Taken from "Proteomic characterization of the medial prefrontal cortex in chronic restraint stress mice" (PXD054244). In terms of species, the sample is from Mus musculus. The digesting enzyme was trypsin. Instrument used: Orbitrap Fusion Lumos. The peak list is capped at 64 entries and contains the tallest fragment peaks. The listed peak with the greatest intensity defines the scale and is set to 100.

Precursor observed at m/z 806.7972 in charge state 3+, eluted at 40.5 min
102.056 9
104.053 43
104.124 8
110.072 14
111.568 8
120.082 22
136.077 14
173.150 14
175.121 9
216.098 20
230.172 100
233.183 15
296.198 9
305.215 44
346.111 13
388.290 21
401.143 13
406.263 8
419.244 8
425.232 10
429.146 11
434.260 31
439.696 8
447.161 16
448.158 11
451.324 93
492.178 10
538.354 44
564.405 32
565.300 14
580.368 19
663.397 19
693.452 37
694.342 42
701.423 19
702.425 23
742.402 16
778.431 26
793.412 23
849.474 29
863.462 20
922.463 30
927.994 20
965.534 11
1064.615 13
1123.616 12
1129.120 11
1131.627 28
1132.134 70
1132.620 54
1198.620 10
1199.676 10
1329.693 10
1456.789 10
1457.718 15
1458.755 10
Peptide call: [TMTpro]-EMEVEK[TMTpro]EELELK[TMTpro], probability 99%
Monoisotopic mass: 2417.3545 Da; Matched intensity: 38%; From protein: Golgb1 protein (Golgb1, B2RWW2); Position in protein: 1302-1313; Protein's organism: Mus musculus; Precursor neutral mass: 2417.370 Da; Stretches of unproven order: E8-L9
Fragment assignments: 102.056 [imm E], 104.053 [imm M], 305.215 [whole tag], 406.263 [a1+], 434.260 [b1+], 451.324 [y1+], 564.405 [y2+], 565.300 [b2+], 693.452 [y3+], 694.342 [b3+], 742.402 [b7++], 793.412 [b4+], 863.462 [b9++], 922.463 [b5+], 927.994 [b10++], 1064.615 [y6+]